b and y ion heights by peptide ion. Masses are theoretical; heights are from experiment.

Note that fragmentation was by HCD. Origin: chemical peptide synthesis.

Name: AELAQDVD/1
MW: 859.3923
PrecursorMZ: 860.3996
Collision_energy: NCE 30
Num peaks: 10
201.087 62 b(2)
233.113 6 y(2)
314.171 100 b(3)
348.140 5 y(3)
385.208 46 b(4)
476.199 18 y(4)
513.267 10 b(5)
547.236 6 y(5)
628.294 27 b(6)
727.362 4 b(7)

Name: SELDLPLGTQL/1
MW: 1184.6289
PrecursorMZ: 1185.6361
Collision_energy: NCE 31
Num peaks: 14
217.082 9 b(2)
260.160 6 y(2)
330.166 6 b(3)
361.208 4 y(3)
418.230 3 y(4)
445.193 22 b(4)
531.314 2 y(5)
558.277 7 b(5)
628.366 100 y(6)
655.330 10 b(6)
741.451 9 y(7)
768.414 3 b(7)
825.435 3 b(8)
926.483 3 b(9)

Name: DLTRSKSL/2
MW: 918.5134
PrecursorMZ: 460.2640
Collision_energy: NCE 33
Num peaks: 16
132.102 30 y(1)
219.134 52 y(2)
229.118 18 b(2)
330.166 3 b(3)
346.208 12 y(6)²⁺
347.229 2 y(3)
351.201 3 b(6)²⁺
394.717 48 b(7)²⁺
402.751 22 y(7)²⁺
434.261 3 y(4)
486.267 15 b(4)
573.299 7 b(5)
691.410 100 y(6)
701.394 93 b(6)
788.426 13 b(7)
804.494 3 y(7)

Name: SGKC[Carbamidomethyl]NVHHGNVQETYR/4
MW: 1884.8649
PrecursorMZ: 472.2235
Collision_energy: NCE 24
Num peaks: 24
175.119 7 y(1)
220.119 3 y(3)²⁺
338.182 12 y(2)
348.669 4 y(5)²⁺
364.498 17 b(10)³⁺
392.182 1 b(7)²⁺
397.521 17 b(11)³⁺
398.203 6 y(6)²⁺
439.230 41 y(3)
440.207 38 b(12)³⁺
460.711 4 b(8)²⁺
483.221 10 b(13)³⁺
489.222 4 b(9)²⁺
516.904 2 b(14)³⁺
546.244 100 b(10)²⁺
552.265 1 y(9)²⁺
568.273 99 y(4)
595.778 81 b(11)²⁺
620.794 1 y(10)²⁺
646.298 1 b(6)
659.807 20 b(12)²⁺
696.331 18 y(5)
724.328 5 b(13)²⁺
783.357 2 b(7)

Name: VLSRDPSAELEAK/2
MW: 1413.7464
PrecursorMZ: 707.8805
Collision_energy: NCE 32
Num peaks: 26
147.113 37 y(1)
213.160 9 b(2)
218.150 86 y(2)
347.193 21 y(3)
413.725 3 b(8)²⁺
456.293 7 b(4)
460.277 23 y(4)
478.246 26 b(9)²⁺
534.788 11 b(10)²⁺
571.320 56 b(5)
589.319 5 y(5)
599.309 10 b(11)²⁺
601.804 6 y(11)²⁺
634.828 2 b(12)²⁺
658.346 6 y(12)²⁺
660.356 3 y(6)
668.373 1 b(6)
755.405 7 b(7)
826.442 21 b(8)
844.441 32 y(8)
955.484 100 b(9)
959.468 5 y(9)
1068.568 38 b(10)
1197.611 85 b(11)
1202.601 5 y(11)
1268.648 29 b(12)

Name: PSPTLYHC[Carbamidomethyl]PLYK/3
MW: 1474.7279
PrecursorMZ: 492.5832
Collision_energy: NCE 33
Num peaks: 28
147.113 65 y(1)
185.092 91 b(2)
260.660 2 y(4)²⁺
310.176 75 y(2)
340.675 2 y(5)²⁺
383.193 7 b(4)
398.703 2 b(7)²⁺
409.205 39 y(6)²⁺
423.260 9 y(3)
478.718 15 b(8)²⁺
490.737 24 y(7)²⁺
496.277 9 b(5)
520.313 100 y(4)
527.245 3 b(9)²⁺
547.279 21 y(8)²⁺
583.787 2 b(10)²⁺
597.802 34 y(9)²⁺
646.329 88 y(10)²⁺
659.340 8 b(6)
680.344 66 y(5)
689.845 42 y(11)²⁺
796.399 2 b(7)
817.403 62 y(6)
956.429 5 b(8)
980.466 55 y(7)
1093.550 23 y(8)
1166.566 1 b(10)
1194.598 19 y(9)

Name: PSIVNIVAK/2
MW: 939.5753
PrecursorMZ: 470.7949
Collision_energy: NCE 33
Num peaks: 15
147.113 40 y(1)
185.092 66 b(2)
218.150 42 y(2)
298.176 17 b(3)
317.218 27 y(3)
397.245 12 b(4)
430.302 12 y(4)
511.287 23 b(5)
544.345 29 y(5)
624.372 26 b(6)
643.414 69 y(6)
723.440 6 b(7)
756.498 43 y(7)
794.477 2 b(8)
843.530 100 y(8)

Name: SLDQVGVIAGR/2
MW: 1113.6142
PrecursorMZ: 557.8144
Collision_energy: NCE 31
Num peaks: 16
175.119 14 y(1)
201.123 11 b(2)
232.140 6 y(2)
303.178 10 y(3)
316.150 4 b(3)
400.243 1 y(8)²⁺
416.262 18 y(4)
444.209 12 b(4)
514.298 1 y(10)²⁺
515.330 6 y(5)
543.277 6 b(5)
572.352 100 y(6)
671.420 29 y(7)
699.367 1 b(7)
799.478 9 y(8)
914.505 17 y(9)

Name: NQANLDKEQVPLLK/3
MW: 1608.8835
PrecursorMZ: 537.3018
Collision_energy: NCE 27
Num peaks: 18
147.113 6 y(1)
235.670 3 y(4)²⁺
243.109 25 b(2)
260.197 4 y(2)
314.146 6 b(3)
470.334 26 y(4)
477.803 5 y(8)²⁺
521.252 2 b(9)²⁺
535.316 11 y(9)²⁺
569.402 5 y(5)
591.858 12 y(10)²⁺
648.880 40 y(11)²⁺
684.398 100 y(12)²⁺
697.461 5 y(6)
748.428 5 y(13)²⁺
826.503 4 y(7)
954.598 1 y(8)
1069.625 2 y(9)

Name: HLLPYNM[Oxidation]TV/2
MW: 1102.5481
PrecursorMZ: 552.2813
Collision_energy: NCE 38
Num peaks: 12
110.071 61 imm(H)
118.086 11 y(1)
219.134 21 y(2)
251.150 100 b(2)
364.234 68 b(3)
366.169 2 y(3)
369.700 2 b(6)²⁺
443.218 6 b(7)²⁺
461.287 12 b(4)
624.350 27 b(5)
738.393 35 b(6)
885.429 3 b(7)

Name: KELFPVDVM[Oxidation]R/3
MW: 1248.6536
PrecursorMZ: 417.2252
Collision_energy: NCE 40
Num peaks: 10
175.119 46 y(1)
258.145 42 b(2)
322.154 10 y(2)
366.689 2 y(6)²⁺
371.229 29 b(3)
421.223 17 y(3)
518.297 100 b(4)
536.250 44 y(4)
615.350 5 b(5)
635.318 7 y(5)

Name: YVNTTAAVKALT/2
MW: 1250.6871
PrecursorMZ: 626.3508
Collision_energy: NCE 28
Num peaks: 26
120.066 32 y(1)
233.150 14 y(2)
263.139 100 b(2)
304.187 2 y(3)
377.182 44 b(3)
432.282 53 y(4)
474.761 5 b(9)²⁺
478.230 20 b(4)
495.285 5 y(10)²⁺
510.280 33 b(10)²⁺
531.350 23 y(5)
544.819 5 y(11)²⁺
566.822 11 b(11)²⁺
579.277 8 b(5)
602.387 36 y(6)
650.314 7 b(6)
673.424 56 y(7)
721.352 8 b(7)
774.472 46 y(8)
820.420 11 b(8)
875.520 24 y(9)
948.515 3 b(9)
989.563 78 y(10)
1019.552 36 b(10)
1088.631 5 y(11)
1132.636 14 b(11)